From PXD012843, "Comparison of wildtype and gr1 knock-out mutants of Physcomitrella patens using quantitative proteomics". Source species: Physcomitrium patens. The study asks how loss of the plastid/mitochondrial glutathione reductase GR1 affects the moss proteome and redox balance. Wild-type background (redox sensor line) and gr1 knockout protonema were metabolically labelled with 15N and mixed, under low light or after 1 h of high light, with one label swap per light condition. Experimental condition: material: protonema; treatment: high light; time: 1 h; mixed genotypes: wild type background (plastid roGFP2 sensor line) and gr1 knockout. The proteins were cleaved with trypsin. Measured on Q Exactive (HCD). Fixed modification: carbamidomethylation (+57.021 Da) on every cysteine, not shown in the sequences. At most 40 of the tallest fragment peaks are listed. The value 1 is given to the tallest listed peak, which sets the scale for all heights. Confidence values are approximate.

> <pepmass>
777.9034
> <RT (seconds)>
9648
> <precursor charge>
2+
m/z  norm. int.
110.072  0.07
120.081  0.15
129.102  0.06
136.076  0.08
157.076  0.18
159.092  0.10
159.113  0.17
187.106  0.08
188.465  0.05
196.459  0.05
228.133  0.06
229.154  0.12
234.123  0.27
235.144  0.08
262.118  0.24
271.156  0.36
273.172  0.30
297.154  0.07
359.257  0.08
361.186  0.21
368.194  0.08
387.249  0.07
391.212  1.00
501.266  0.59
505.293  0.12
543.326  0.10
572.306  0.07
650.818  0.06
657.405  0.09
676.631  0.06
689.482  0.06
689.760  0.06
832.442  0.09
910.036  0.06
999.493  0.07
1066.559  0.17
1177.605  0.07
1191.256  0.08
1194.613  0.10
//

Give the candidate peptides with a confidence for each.
NFVQSFFLAPQEK
Probability: 0.99

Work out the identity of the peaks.
imm(F)	120.081
y1-18	129.102
a2	234.123
b2	262.118
internal APQ	297.154
b3	361.186
y4	501.266
y5	572.306
y9	1066.559
y10	1194.613

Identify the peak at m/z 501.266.
m/z 501.266 is assigned as y4, that is, the last 4 residues (PQEK), charge 1+.

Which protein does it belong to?
Uncharacterized protein (LOC112276646, A0A2K1IFE8), residues 106 to 118; number of other genes with the same peptide: 1.